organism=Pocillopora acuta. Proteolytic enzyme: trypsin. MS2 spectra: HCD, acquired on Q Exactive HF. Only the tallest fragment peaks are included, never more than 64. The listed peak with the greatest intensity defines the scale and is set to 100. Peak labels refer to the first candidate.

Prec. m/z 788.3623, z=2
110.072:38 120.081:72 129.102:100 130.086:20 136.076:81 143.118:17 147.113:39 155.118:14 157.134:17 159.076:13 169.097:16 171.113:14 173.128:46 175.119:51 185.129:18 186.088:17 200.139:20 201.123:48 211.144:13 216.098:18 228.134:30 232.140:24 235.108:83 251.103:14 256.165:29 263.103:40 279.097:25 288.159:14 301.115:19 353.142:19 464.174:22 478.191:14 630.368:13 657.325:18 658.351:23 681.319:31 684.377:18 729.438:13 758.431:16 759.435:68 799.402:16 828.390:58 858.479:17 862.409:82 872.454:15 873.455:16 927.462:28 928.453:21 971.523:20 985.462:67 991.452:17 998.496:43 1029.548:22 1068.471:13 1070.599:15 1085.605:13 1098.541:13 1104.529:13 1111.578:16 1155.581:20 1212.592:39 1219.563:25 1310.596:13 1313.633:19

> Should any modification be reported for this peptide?
Modifications to report: none.

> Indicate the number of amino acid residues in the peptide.
Number of residues: 14.

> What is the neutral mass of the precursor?
Applying (m/z − 1.00728) × 2 yields 1574.710 Da.

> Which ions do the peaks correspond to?
147.113 is y1, 684.377 is y5, 799.402 is y6, 928.453 is y7, 985.462 is y8, 1098.541 is y9, 1155.581 is y10, 1212.592 is y11, 1313.633 is y12, 657.325 is y12^2+, 263.103 is b2, 478.191 is b5, 129.102 is y1-H2O, 130.086 is y1-NH3, 235.108 is a2, 216.098 is int. TGG, 228.134 is int. GGL, 120.081 is imm F

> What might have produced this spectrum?
* DFTGGLGEDFDFKK [probable, 90%]

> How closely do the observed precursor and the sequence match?
The error is -9.7 ppm relative to the theoretical m/z of 788.3699.

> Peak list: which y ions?
y1, y5, y6, y7, y8, y9, y10, y11 and y12.

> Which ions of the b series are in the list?
b2 and b5.